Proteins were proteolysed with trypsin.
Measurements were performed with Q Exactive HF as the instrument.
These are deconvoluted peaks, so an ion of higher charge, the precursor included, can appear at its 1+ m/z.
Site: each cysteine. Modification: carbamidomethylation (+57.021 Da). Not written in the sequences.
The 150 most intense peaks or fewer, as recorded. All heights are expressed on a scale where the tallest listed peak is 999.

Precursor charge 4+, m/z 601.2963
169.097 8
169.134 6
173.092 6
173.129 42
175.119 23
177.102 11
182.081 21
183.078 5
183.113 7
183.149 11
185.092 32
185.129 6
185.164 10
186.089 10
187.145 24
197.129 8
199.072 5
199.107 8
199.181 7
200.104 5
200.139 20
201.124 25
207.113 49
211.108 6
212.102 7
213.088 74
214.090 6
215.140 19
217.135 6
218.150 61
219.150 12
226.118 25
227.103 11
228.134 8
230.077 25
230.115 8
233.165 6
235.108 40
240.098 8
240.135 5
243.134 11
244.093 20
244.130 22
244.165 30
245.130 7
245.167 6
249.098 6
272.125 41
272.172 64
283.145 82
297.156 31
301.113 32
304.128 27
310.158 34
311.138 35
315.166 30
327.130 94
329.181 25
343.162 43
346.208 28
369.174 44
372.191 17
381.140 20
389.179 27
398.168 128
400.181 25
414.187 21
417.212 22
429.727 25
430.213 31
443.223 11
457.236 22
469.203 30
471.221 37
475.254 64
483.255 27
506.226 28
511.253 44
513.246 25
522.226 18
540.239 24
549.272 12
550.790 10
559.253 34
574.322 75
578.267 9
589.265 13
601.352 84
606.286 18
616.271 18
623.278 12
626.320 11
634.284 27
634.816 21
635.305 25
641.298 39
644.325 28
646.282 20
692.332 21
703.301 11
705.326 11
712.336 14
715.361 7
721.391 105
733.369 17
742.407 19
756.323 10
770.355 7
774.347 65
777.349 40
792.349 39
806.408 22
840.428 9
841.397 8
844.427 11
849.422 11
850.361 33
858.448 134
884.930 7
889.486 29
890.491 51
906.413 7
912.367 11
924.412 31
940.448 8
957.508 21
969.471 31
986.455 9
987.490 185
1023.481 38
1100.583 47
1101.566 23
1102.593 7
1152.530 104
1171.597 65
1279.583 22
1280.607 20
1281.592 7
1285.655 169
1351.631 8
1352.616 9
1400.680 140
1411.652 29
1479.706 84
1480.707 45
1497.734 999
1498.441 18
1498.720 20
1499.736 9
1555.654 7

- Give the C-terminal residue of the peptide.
  Lysine [K].

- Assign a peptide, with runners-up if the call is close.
  GAN(+0.98)GVAYASLPDNAIEHFVEQAK
Match confidence: very likely

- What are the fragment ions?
  1497.734  y13
987.490  y8
1285.655  y11
1400.680  y12
858.448  y7
398.168  internal PDNA
721.391  y6
327.130  internal PDN
1479.706  y13-H2O
574.322  y5
213.088  internal PD
1171.597  y10
774.347  b9-H2O
475.254  y4
218.150  y2
207.113  internal AY-CO
1100.583  y9
1480.707  y13-H2O 13C
511.253  internal PDNAI
343.162  internal AN(+0.98)GV
272.125  internal N(+0.98)GV
235.108  internal AY
792.349  b9
471.221  b6
185.092  internal PD-CO
301.113  b4
969.471  y8-H2O
346.208  y3
634.284  b7
201.124  y2-NH3
429.727  y7²⁺
329.181  y3-NH3
400.181  b5
513.246  internal EHFV
230.077  internal DN
457.236  y4-H2O
692.332  y12-NH3²⁺
634.816  y11-NH3²⁺
200.139  y2-H2O
244.093  b3
215.140  internal IE-CO
606.286  a7
616.271  b7-H2O
849.422  y15²⁺
243.134  internal IE
443.223  a6
705.326  b8
550.790  y9²⁺
186.089  internal NA
840.428  y7-H2O
228.134  internal GVA
841.397  b17²⁺
906.413  b18-NH3²⁺
214.090  internal PD 13C
185.129  internal AI
200.104  internal QA

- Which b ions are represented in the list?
  b3, b4, b5, b6, b7, b8, b9 and b17.

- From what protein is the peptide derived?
  Pyruvate carboxylase (SMACR_05967, A0A8S8ZUM7), residues 618 to 640.